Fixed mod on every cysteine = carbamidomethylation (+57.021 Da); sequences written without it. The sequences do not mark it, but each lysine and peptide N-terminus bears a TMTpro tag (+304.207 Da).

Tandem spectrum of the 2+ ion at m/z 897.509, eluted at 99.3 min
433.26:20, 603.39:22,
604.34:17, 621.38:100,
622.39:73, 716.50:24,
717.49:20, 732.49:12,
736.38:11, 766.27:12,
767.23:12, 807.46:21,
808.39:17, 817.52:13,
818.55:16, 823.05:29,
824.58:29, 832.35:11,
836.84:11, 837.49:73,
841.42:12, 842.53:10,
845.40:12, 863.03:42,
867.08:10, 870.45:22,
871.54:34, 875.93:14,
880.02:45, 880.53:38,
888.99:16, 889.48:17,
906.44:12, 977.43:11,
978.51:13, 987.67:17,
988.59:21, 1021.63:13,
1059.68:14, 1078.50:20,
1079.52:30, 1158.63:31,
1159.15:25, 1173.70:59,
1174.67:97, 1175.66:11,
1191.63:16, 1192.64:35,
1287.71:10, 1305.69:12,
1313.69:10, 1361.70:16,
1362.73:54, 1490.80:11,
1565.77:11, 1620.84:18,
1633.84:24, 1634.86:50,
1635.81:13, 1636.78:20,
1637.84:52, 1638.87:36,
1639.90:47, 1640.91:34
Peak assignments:
621.38  y5
736.38  y6
807.46  y7
906.44  y8
977.43  y9
1078.50  y10
1191.63  y11
1361.70  y13
433.26  b1
603.39  b3
716.50  b4
817.52  b5
987.67  b7
1173.70  b9
1490.80  b12
1287.71  y12-NH3
870.45  b6-H2O
871.54  b6-NH3
First choice: QGLLTAVADLGFER, 99%
Mods: only the fixed ones
Chemical formula: C74[13C]7H133N19[15N]2O24
Monoisotopic mass: 1793.0008 Da
Bonds covered: 9 of 13
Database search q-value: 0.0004
Protein's organism: Streptomyces formicae
Order not shown by the fragments: G2-L3, L10-F12, E13-R14

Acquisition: The sample material stems from Streptomyces formicae. Recorded for this sample: material: whole-cell biomass; medium: SFM agar; time: 5 days growth. The proteins underwent trypsin digestion. Instrument used: Orbitrap Eclipse. Fragmentation used: CID. Fragment tolerance: 0.5 m/z.